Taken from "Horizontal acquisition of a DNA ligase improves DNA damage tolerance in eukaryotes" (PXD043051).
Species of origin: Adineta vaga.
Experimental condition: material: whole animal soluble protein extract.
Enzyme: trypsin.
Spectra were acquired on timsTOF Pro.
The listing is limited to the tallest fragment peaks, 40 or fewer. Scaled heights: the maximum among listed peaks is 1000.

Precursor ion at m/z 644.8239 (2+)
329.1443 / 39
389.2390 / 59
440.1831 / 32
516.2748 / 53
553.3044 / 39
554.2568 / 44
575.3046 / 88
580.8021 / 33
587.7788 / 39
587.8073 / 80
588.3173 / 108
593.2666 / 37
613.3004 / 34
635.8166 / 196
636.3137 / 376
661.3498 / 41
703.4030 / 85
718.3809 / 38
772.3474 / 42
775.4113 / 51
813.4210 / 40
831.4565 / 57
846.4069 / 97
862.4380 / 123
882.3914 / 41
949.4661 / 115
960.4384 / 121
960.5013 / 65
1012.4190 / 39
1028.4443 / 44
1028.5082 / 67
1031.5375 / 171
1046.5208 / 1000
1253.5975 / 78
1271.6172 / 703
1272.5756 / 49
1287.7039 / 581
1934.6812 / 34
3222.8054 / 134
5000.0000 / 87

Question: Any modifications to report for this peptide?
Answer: None to report.

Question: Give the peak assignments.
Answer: y(3) +ELK at 389.2390, y(5) +AD at 575.3046, y(6) +K at 703.4030, y(7) +Q at 831.4565, y(8) +E at 960.5013, y(9) +A at 1031.5375, y(9)++ at 516.2748, y(10)++ +E at 580.8021, b(3) +QEA at 329.1443, b(4)-H2O at 440.1831, b(8)-H2O at 882.3914, b(9)-NH3 at 1012.4190, prec-H2O++ at 635.8166, prec-NH3++ at 636.3137

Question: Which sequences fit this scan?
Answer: QEAEQKADELK
Certainty: 0.99
Probably co-isolated: LKPSSGSASGAVAR [z=2] - y(8) at 718.3809, y(9) at 775.4113, y(10) at 862.4380, y(11) at 949.4661, y(12) at 1046.5208